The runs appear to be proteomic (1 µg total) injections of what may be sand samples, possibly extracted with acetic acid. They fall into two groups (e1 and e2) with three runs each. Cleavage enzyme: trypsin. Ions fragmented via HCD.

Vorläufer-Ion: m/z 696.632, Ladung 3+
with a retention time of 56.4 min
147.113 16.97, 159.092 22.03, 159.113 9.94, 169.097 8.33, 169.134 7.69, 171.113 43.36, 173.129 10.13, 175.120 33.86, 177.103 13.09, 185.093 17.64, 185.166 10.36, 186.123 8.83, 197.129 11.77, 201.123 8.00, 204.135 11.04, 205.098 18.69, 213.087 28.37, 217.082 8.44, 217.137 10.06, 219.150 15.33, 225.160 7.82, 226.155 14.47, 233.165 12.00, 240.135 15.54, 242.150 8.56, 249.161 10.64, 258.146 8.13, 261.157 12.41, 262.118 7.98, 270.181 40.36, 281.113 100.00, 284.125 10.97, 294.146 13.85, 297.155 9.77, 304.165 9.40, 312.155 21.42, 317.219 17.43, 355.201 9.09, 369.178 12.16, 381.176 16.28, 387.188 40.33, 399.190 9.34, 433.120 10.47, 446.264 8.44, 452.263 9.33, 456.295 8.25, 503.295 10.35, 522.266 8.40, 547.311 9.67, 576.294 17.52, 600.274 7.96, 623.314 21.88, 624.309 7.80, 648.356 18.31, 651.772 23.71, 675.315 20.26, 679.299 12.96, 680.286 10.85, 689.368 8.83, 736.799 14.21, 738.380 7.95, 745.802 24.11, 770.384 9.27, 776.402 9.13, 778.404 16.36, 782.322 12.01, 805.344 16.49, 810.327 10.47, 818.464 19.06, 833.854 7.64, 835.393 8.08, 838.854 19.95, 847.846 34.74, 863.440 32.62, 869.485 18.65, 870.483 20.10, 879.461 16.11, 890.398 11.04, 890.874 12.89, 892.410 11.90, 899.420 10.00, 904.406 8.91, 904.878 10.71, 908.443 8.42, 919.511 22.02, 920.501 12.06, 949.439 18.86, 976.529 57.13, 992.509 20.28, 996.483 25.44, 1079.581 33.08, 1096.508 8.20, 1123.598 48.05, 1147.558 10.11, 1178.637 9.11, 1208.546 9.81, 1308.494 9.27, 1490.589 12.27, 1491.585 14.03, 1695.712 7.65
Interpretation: KEEPKEESDDDMGFGLFD
Estimated confidence: 90%
Modified residues: none | Molecular formula: C89H130N20O36S | Monoisotopic mass: 2086.8677 Da | Cleavages seen: 6 of 17 | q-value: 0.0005 | Stretches of unproven order: K1-E2, P4-D11, M12-G13, F14-G15, F17-D18
Assignments: 185.093 (b3-H2O++), 240.135 (b2-H2O), 258.146 (b2), 262.118 (internal-GFG), 281.113 (y2), 355.201 (internal-EPK), 369.178 (b3-H2O), 387.188 (b3), 433.120 (internal-SDDD), 651.772 (b11++), 736.799 (b13-H2O++), 745.802 (b13++), 810.327 (b14-H2O++), 847.846 (b15++), 1490.589 (b13), 1491.585 (b13 13C)
Probable second peptide in the scan: GIVFGTGLTTEIGK (2+), giving 147.113 (y1), 171.113 (b2), 204.135 (y2), 270.181 (b3), 317.219 (y3), 446.264 (y4), 547.311 (y5), 648.356 (y6), 818.464 (y8), 919.511 (y9), 976.529 (y10), 1123.598 (y11)